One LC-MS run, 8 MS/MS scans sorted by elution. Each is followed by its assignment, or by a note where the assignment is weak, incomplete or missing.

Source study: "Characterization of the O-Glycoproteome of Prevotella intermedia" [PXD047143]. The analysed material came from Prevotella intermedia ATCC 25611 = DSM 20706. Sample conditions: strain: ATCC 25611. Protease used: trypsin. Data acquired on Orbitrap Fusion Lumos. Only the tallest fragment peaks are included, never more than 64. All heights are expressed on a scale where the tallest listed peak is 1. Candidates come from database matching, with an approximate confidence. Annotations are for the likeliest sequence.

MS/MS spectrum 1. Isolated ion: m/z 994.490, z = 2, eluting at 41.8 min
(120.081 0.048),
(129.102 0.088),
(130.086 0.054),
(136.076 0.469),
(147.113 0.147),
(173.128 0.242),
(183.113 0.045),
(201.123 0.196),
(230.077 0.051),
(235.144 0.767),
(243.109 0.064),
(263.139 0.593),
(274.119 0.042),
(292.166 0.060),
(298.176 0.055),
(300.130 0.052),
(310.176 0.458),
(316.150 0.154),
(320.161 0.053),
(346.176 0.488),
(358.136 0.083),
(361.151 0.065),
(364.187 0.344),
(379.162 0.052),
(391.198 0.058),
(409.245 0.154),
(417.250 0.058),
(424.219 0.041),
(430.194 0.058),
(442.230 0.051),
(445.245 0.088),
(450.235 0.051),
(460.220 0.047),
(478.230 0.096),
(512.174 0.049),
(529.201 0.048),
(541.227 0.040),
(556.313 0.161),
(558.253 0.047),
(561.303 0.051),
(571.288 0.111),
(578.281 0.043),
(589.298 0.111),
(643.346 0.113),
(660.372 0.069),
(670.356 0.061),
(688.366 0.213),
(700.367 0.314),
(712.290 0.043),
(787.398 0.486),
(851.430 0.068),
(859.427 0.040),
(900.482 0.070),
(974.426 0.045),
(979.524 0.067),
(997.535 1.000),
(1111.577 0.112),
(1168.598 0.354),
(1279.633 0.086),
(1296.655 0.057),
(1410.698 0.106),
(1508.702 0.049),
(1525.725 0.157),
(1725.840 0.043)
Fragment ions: imm F 120.081 | y(1)-H2O 129.102 | y(1)-NH3 130.086 | imm Y 136.076 | y(1) 147.113 | internal VT-CO 173.128 | internal VT-H2O 183.113 | internal VT 201.123 | internal DN 230.077 | a(2) 235.144 | internal NQ 243.109 | b(2) 263.139 | y(2)-H2O 292.166 | internal PLS 298.176 | internal NQG 300.130 | y(2) 310.176 | internal TVD 316.150 | b(3)-H2O 346.176 | internal DNQ 358.136 | b(3) 364.187 | internal SGSF 379.162 | internal GSFV 391.198 | y(3) 409.245 | internal TVDN 430.194 | internal PLSGS 442.230 | b(4)-H2O 445.245 | y(4) 556.313 | b(5) 578.281 | internal PLSGSF 589.298 | y(5) 643.346 | y(6) 700.367 | y(7) 787.398 | y(8) 900.482 | b(9)-NH3 974.426 | y(9)-H2O 979.524 | y(9) 997.535 | y(10) 1111.577 | y(11) 1168.598 | y(12)-NH3 1279.633 | y(12) 1296.655 | y(13) 1410.698 | y(14)-NH3 1508.702 | y(14) 1525.725 | y(16) 1725.840
Suggested sequence: YVTVDNQGNPLSGSFVYK
Confidence: confident
Alternatives: n/a

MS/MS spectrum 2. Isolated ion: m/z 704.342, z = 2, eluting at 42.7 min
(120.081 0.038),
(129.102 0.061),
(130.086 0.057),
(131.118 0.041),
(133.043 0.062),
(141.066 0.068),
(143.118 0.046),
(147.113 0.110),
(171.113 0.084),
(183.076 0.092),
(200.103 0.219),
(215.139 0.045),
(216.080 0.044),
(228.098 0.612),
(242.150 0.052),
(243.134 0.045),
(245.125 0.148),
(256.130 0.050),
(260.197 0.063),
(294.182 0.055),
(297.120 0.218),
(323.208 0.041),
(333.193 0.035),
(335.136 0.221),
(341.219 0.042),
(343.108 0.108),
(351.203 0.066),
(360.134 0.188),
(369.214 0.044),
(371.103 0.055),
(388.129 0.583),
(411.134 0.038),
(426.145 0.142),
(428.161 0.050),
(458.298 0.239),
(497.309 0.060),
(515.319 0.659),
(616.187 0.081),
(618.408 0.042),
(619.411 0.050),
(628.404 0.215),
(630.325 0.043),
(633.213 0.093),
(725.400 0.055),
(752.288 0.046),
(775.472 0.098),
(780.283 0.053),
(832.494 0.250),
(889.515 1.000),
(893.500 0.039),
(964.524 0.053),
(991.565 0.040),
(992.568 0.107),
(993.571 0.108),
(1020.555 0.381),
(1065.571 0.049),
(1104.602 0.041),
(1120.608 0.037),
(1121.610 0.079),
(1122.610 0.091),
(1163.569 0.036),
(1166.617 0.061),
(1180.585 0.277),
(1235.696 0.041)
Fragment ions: imm F 120.081 | y(1)-H2O 129.102 | y(1)-NH3 130.086 | imm C(cam) 133.043 | internal IG-CO 143.118 | y(1) 147.113 | internal IG 171.113 | a(2) 200.103 | internal TI 215.139 | b(2) 228.098 | internal GPT 256.130 | y(2) 260.197 | a(3) 360.134 | internal IGPT 369.214 | b(3)-NH3 371.103 | b(3) 388.129 | y(4) 458.298 | y(5)-H2O 497.309 | y(5) 515.319 | b(6)-NH3 616.187 | y(6) 628.404 | b(6) 633.213 | a(7) 752.288 | y(7) 775.472 | b(7) 780.283 | y(8) 832.494 | y(9) 889.515 | y(10) 1020.555 | y(11)-NH3 1163.569 | y(11) 1180.585
Suggested sequence: (+26)-SNC(cam)MGGFIGPTIK
Confidence: leaning
Alternatives: n/a

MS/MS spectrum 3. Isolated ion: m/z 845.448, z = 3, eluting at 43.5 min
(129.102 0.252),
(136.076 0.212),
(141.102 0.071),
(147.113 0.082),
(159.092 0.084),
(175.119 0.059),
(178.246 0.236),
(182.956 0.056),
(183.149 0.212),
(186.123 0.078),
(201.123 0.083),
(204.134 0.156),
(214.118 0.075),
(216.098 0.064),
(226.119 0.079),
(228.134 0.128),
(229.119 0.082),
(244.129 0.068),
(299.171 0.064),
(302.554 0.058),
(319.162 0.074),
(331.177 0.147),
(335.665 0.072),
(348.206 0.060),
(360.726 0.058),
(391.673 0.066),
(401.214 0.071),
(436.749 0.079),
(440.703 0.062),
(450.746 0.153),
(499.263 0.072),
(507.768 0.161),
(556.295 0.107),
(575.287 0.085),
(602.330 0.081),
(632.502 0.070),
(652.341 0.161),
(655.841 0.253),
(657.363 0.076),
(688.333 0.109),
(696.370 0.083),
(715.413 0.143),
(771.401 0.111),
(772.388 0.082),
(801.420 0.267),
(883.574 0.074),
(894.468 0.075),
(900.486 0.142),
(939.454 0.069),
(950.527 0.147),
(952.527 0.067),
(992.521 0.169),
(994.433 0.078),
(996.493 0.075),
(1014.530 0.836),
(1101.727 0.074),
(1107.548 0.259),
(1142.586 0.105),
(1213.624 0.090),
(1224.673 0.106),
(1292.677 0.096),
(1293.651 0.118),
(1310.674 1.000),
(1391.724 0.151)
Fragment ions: y(1)-H2O 129.102 | imm Y 136.076 | y(1) 147.113 | y(2)-H2O 186.123 | internal VT 201.123 | y(2) 204.134 | internal VN 214.118 | b(2)-H2O 226.119 | internal IN 228.134 | b(2) 244.129 | b(6)-H2O 2+ 335.665 | b(7) 2+ 401.214 | b(8) 2+ 450.746 | b(9) 2+ 507.768 | b(10) 2+ 556.295 | y(11) 2+ 655.841 | internal PVTM(ox)LV 657.363 | b(6) 688.333 | b(7) 801.420 | y(7) 894.468 | b(8) 900.486 | b(9)-CH4SO 950.527 | b(9) 1014.530 | y(9) 1142.586 | y(10) 1213.624 | b(11) 1224.673 | y(11)-NH3 1293.651 | y(11) 1310.674
Suggested sequence: KDPVTM(ox)LVNPLPATFK(cm)INYNGK
Confidence: leaning
Alternatives: n/a

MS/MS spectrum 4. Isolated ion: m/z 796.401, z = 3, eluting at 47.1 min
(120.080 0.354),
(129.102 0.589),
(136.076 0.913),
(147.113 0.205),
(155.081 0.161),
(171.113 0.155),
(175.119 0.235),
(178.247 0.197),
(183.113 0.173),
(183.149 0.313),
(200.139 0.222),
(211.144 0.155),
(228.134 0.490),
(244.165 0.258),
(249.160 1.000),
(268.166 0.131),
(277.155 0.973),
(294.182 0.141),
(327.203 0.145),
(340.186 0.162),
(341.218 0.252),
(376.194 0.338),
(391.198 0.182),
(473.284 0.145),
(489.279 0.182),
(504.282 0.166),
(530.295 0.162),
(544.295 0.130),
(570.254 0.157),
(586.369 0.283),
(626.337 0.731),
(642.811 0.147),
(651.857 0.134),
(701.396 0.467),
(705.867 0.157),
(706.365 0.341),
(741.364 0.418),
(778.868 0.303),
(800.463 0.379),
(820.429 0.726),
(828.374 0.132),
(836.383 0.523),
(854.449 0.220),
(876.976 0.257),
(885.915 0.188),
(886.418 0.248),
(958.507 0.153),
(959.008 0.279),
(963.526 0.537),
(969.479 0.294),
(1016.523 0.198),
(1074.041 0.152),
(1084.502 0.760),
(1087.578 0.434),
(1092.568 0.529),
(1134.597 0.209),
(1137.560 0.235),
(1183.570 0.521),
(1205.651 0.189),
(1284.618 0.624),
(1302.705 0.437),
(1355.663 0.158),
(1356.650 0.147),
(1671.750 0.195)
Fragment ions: imm Y 136.076 | y(1) 175.119 | internal IN-CO 200.139 | internal IN 228.134 | a(2) 249.160 | b(2) 277.155 | internal NLV 327.203 | internal LIN 341.218 | y(3) 376.194 | y(4) 489.279 | b(4) 504.282 | y(5) 626.337 | y(11) 2+ 642.811 | y(6) 741.364 | y(14) 2+ 778.868 | y(15) 2+ 836.383 | y(7) 854.449 | y(16) 2+ 885.915 | y(16) 2+ isotope 886.418 | y(8) 969.479 | y(9) 1084.502 | y(10) 1183.570 | y(11) 1284.618 | y(12) 1355.663 | y(15) 1671.750
Suggested sequence: YLINLVN(deam)SNATVDDIDHLSNR
Confidence: fairly confident
Alternatives: n/a

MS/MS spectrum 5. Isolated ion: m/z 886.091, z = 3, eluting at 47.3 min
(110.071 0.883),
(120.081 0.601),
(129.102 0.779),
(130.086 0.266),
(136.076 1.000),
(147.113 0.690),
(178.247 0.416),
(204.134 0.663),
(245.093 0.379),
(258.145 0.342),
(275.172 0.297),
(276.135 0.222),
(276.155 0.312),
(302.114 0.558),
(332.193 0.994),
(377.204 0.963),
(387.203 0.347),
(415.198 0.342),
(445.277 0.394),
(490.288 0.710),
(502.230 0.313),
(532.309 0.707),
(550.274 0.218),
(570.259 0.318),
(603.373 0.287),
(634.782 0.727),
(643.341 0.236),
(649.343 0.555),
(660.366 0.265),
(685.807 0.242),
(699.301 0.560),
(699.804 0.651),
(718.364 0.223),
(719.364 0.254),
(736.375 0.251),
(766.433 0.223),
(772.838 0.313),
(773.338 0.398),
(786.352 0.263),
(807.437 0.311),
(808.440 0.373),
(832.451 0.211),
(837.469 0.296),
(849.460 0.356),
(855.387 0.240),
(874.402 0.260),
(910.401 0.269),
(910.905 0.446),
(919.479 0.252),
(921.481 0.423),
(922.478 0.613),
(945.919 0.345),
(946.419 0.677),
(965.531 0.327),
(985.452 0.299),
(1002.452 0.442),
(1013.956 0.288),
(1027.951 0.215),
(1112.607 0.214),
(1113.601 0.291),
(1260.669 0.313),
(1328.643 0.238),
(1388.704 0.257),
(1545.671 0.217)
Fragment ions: imm H 110.071 | imm F 120.081 | y(1)-H2O 129.102 | y(1)-NH3 130.086 | imm Y 136.076 | y(1) 147.113 | b(2) 245.093 | y(2)-H2O 258.145 | internal FQ 276.135 | y(2) 276.155 | b(3) 302.114 | y(3) 377.204 | a(4) 387.203 | b(4) 415.198 | y(4) 490.288 | b(5) 502.230 | b(10) 2+ 570.259 | y(5) 603.373 | b(11) 2+ 634.782 | b(12) 2+ 699.301 | b(12) 2+ isotope 699.804 | y(6) 766.433 | b(13) 2+ 772.838 | b(13) 2+ isotope 773.338 | y(7) 837.469 | b(8) 874.402 | b(15) 2+ 910.401 | b(15) 2+ isotope 910.905 | b(16) 2+ 945.919 | b(16) 2+ isotope 946.419 | y(8) 965.531 | b(9) 1002.452 | y(9) 1112.607 | y(9) isotope 1113.601 | y(11) 1388.704
Suggested sequence: FN(-nh3)GLSKDEQHEEFFQAYIITEK
Confidence: leaning
Alternatives: n/a

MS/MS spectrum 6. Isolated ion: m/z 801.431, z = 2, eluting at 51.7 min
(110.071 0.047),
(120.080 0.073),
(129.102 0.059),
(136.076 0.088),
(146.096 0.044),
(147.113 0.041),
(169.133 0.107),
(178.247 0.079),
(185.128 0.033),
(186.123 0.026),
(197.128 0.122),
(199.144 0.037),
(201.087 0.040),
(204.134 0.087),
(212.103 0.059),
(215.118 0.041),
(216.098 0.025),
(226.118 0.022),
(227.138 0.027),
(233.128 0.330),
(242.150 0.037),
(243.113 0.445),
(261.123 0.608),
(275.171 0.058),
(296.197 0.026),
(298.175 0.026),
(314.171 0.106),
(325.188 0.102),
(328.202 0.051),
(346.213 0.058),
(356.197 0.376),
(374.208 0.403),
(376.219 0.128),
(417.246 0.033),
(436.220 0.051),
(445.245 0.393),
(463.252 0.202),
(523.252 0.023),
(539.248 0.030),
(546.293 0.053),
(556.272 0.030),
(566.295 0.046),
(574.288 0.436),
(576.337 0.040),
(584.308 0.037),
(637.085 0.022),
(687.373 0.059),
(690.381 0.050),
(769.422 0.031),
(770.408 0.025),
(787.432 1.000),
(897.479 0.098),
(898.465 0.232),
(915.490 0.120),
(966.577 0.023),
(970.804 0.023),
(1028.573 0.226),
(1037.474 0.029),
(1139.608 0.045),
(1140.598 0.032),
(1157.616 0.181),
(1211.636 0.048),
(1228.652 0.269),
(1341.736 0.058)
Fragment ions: imm F 120.080 | y(1)-H2O 129.102 | a(1) 146.096 | y(1) 147.113 | internal IA 185.128 | y(2)-H2O 186.123 | internal AE 201.087 | y(2) 204.134 | internal PN 212.103 | internal QP 226.118 | a(2) 233.128 | internal LQ 242.150 | b(2)-H2O 243.113 | b(2) 261.123 | y(3) 275.171 | internal IAE 314.171 | internal PNI 325.188 | a(3) 346.213 | b(3)-H2O 356.197 | b(3) 374.208 | y(4) 376.219 | b(4) 445.245 | y(5) 463.252 | a(5) 546.293 | b(5)-H2O 556.272 | b(5) 574.288 | y(6) 576.337 | internal PNISTA 584.308 | b(6) 687.373 | y(7) 690.381 | y(8)-H2O 769.422 | y(8)-NH3 770.408 | y(8) 787.432 | y(9)-H2O 897.479 | y(9)-NH3 898.465 | y(9) 915.490 | y(10) 1028.573 | b(10) 1139.608 | y(11)-NH3 1140.598 | y(11) 1157.616 | y(12)-NH3 1211.636 | y(12) 1228.652 | y(13) 1341.736
Suggested sequence: (+26)-FSIAELQPNISTAGK
Confidence: fairly confident
Alternatives: n/a

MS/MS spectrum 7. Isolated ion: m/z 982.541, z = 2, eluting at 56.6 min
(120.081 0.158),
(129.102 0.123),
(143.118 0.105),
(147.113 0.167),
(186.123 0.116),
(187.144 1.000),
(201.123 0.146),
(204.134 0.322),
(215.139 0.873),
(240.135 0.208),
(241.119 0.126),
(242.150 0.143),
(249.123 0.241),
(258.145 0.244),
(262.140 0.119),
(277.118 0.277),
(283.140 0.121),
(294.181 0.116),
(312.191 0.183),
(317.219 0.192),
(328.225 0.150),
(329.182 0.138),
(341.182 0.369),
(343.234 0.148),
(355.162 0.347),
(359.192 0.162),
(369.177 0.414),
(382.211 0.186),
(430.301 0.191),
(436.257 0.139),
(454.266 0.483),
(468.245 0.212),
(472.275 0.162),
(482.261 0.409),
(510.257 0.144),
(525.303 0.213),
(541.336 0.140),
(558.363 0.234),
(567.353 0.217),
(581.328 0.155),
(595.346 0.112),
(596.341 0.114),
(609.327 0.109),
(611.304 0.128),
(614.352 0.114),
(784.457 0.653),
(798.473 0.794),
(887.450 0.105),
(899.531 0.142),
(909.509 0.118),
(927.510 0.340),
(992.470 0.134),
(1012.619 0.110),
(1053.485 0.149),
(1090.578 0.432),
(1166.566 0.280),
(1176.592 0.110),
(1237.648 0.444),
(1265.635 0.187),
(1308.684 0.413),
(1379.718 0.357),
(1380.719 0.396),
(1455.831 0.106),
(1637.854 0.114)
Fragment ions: imm F 120.081 | y(1)-H2O 129.102 | y(1) 147.113 | y(2)-H2O 186.123 | a(2) 187.144 | internal LS 201.123 | y(2) 204.134 | b(2) 215.139 | internal LSG-H2O 240.135 | internal PE(me) 241.119 | internal QL 242.150 | internal LSG 258.145 | y(3) 317.219 | b(3) 328.225 | internal SGIA 329.182 | internal PE(me)Q 369.177 | y(4) 430.301 | b(5)-H2O 454.266 | b(5) 472.275 | internal PE(me)QL 482.261 | y(5)-NH3 541.336 | y(5) 558.363 | b(6)-H2O 567.353 | internal PE(me)QLI 595.346 | y(7) 798.473 | y(8)-H2O 909.509 | y(8) 927.510 | y(9) 1090.578 | y(10) 1237.648 | y(11) 1308.684 | y(12) 1379.718 | y(12) isotope 1380.719
Suggested sequence: TILSGIAAFYEPE(me)QLIGK
Confidence: tentative
Alternatives: TILSGIAAFYE(me)PEQLIGK, tentative

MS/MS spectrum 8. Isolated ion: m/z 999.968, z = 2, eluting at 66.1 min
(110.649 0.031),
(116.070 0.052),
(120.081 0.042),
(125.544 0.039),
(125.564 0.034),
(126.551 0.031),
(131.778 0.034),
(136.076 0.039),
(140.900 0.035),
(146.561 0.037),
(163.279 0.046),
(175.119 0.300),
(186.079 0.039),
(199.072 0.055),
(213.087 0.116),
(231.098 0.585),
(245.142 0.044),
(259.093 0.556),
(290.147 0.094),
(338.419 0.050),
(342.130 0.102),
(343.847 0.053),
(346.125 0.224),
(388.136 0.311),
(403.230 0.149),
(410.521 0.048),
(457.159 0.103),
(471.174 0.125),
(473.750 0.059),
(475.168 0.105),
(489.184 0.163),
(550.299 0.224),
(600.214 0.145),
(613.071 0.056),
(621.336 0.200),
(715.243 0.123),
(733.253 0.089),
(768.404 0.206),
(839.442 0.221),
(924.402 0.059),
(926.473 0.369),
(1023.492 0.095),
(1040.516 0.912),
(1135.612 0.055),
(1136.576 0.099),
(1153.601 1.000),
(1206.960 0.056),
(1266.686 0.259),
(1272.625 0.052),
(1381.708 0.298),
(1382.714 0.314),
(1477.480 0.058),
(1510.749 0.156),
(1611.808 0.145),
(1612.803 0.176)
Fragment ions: nothing assigned
Suggested sequence: no confident match